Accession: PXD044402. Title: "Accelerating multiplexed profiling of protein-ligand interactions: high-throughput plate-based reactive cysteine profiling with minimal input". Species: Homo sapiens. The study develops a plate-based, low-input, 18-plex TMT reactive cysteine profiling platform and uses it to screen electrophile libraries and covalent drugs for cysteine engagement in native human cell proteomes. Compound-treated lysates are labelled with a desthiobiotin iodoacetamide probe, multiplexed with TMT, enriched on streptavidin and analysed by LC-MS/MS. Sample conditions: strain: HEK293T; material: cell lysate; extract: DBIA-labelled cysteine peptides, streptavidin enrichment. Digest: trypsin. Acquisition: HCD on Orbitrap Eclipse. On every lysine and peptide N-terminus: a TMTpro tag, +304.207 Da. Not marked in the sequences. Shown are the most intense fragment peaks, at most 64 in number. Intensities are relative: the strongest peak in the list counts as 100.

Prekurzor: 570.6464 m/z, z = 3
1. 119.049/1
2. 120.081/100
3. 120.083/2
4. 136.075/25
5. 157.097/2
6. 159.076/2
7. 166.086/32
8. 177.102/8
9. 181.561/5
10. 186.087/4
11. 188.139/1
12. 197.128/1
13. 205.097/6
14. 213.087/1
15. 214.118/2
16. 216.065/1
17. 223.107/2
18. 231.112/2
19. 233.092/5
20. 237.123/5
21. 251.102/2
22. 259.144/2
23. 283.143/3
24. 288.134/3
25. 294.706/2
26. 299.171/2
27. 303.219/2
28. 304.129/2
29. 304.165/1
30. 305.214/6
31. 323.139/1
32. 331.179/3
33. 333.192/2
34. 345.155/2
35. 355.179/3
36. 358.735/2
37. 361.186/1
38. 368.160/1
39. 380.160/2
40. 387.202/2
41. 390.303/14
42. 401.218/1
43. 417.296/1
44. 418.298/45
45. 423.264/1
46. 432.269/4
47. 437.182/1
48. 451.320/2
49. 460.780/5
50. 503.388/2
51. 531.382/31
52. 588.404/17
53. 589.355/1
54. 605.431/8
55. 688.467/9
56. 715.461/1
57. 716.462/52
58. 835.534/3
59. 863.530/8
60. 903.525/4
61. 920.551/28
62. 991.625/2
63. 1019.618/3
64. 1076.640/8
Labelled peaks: {"F immonium": 120.081, "Y immonium": 136.075, "int. GV": 157.097, "int. SA": 159.076, "y(1)": 166.086, "int. FG-CO": 177.102, "int. GQ": 186.087, "int. FG": 205.097, "int. GVG": 214.118, "int. YS-CO": 223.107, "int. YS-H2O": 233.092, "y(2)": 237.123, "int. YS": 251.102, "int. IGQ": 299.171, "int. FGV": 304.165, "whole tag": 305.214, "int. FGVG": 361.186, "int. GFY": 368.160, "a(1)": 390.303, "b(1)": 418.298, "a(2)": 503.388, "b(2)": 531.382, "b(3)": 588.404, "a(4)": 688.467, "b(4)": 716.462, "a(5)": 835.534, "b(5)": 863.530, "b(6)-NH3": 903.525, "b(6)": 920.551, "a(7)": 991.625, "b(7)": 1019.618, "b(8)": 1076.640}
Likeliest peptide: LIGQFGVGFYSAF
Probability: 0.98
Modifications: only the fixed ones; Elemental formula: C78[13C]7H121N15[15N]2O20; Calculated mass: 1708.9149 Da; Precursor mass error: +1.4 ppm; Share of listed intensity explained: 86%; Backbone bonds with an ion: 10 of 12; Measured neutral mass: 1708.917 Da; Stretches of unproven order: F9-S11